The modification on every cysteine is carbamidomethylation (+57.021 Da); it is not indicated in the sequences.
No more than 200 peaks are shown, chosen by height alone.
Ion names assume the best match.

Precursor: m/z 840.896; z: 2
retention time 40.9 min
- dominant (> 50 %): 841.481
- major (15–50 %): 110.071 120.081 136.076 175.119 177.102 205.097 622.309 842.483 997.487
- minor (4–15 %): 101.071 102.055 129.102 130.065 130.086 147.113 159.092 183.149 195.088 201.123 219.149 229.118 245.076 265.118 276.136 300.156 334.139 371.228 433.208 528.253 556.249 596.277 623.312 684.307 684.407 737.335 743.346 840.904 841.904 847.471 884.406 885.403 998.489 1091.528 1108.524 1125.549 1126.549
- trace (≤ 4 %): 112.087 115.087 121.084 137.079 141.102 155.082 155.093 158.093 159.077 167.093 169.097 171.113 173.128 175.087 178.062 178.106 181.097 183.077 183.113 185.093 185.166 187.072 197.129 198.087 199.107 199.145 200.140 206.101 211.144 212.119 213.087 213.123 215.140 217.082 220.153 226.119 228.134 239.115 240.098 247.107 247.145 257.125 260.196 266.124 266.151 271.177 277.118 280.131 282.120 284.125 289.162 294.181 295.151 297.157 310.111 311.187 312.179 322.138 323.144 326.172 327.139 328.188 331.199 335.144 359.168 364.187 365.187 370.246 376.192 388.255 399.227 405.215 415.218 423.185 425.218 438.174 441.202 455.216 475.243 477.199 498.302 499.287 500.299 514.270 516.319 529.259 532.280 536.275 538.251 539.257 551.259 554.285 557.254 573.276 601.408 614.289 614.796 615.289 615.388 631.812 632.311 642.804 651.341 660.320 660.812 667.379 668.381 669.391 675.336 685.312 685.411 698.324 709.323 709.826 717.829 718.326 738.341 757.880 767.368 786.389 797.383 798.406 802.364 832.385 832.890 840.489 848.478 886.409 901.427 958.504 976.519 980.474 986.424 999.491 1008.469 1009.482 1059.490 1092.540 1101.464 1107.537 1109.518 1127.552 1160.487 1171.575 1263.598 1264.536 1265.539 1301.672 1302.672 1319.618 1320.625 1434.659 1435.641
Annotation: imm. Q = 101.071, imm. H = 110.071, imm. R-NH3 = 112.087, imm. F = 120.081, imm. F 13C = 121.084, imm. Y = 136.076, imm. Y 13C = 137.079, y1-NH3 = 158.093, internal GH-CO = 167.093, y1 = 175.119, internal GH = 195.088, a2 = 219.149, a2 13C = 220.153, b2 = 247.145, internal HQ = 266.124, y2-NH3 = 295.151, y2 = 312.179, internal GHQ = 323.144, internal DGHQ = 438.174, y3 = 475.243, a5 = 528.253, a5 13C = 529.259, b5 = 556.249, b5 13C = 557.254, y4 = 622.309, y4 13C = 623.312, y9(2+) = 631.812, y10(2+) = 660.320, b6 = 684.307, b6 13C = 685.312, y11-NH3(2+) = 709.323, y11-NH3(2+) 13C = 709.826, y11(2+) = 717.829, y11(2+) 13C = 718.326, y5 = 737.335, y5 13C = 738.341, y12(2+) = 767.368, precursor-NH3(2+) = 832.385, precursor-NH3(2+) 13C = 832.890, precursor(2+) = 840.904, y6 = 884.406, y6 13C = 885.403, y6 13C2 = 886.409, y7-NH3 = 980.474, y7 = 997.487, y7 13C = 998.489, y7 13C2 = 999.491, b9 = 1059.490, y8-H2O = 1107.537, y8-NH3 = 1108.524, y8 = 1125.549, y8 13C = 1126.549, y8 13C2 = 1127.552, y10 = 1319.618, y10 13C = 1320.625, y11 = 1434.659
Likeliest peptide: FVDGHQLFDFYHR [0.99]
PTMs: none
Chemical formula: C80H105N21O20
Theoretical neutral mass: 1679.7845 Da
Intensity explained: 38%
Bond coverage: 12 of 12
Source protein: Galectin-related protein (LGALSL, Q3ZCW2)
Protein positions: 138-150
Observed mass: 1679.777 Da

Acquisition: This sample is of Homo sapiens origin. Recorded for this sample: run type: fraction series; strain: HCCLM3; material: cells; health: hepatocellular carcinoma; method: Q Exactive, data-dependent LC-MS/MS. Peptide fragmentation: HCD.